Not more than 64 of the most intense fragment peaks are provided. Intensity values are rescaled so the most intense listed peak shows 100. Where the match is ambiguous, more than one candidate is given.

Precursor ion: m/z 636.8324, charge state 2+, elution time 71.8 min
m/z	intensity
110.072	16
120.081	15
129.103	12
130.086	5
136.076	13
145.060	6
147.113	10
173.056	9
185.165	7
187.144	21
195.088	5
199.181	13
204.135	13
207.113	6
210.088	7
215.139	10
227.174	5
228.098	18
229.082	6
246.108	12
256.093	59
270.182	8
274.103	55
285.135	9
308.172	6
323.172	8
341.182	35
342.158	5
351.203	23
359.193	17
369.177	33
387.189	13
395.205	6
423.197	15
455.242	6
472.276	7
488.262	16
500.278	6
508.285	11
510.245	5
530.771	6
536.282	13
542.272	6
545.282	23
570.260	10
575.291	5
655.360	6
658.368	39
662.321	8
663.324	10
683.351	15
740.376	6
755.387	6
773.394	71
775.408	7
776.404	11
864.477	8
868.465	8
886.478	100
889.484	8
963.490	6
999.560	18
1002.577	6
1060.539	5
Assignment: N(+0.98)GTIIDLGHFGK
Estimated probability: 98%
Modifications: deamidation on N1; Calculated mass: 1271.6510 Da; Precursor error: -0.6 ppm; Matched intensity: 71%; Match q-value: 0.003; Residues whose order the peaks leave open: N1-G2
Fragment assignments:
110.072	16	imm. H
120.081	15	imm. F
129.103	12	y1-H2O
130.086	5	y1-NH3
136.076	13	?
145.060	6	a2
147.113	10	y1
173.056	9	b2
185.165	7	?
187.144	21	internal TI-CO
195.088	5	internal GH
199.181	13	internal II-CO
204.135	13	y2
207.113	6	?
210.088	7	?
215.139	10	internal TI
227.174	5	internal II
228.098	18	?
229.082	6	?
246.108	12	a3
256.093	59	b3-H2O
270.182	8	?
274.103	55	b3
285.135	9	internal HF
308.172	6	internal LGH
323.172	8	?
341.182	35	?
342.158	5	internal GHF
351.203	23	y3
359.193	17	a4
369.177	33	b4-H2O
387.189	13	b4
395.205	6	?
423.197	15	internal DLGH
455.242	6	internal LGHF
472.276	7	?
488.262	16	y4
500.278	6	?
508.285	11	?
510.245	5	?
530.771	6	?
536.282	13	?
542.272	6	?
545.282	23	y5
570.260	10	?
575.291	5	?
655.360	6	?
658.368	39	y6
662.321	8	?
663.324	10	?
683.351	15	?
740.376	6	?
755.387	6	y7-H2O
773.394	71	y7
775.408	7	?
776.404	11	?
864.477	8	?
868.465	8	y8-H2O
886.478	100	y8
889.484	8	?
963.490	6	?
999.560	18	y9
1002.577	6	?
1060.539	5	?

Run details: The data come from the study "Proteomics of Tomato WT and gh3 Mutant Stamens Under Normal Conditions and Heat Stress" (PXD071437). The sample under study is from Solanum lycopersicum. Enzyme: trypsin. Acquired on Q Exactive.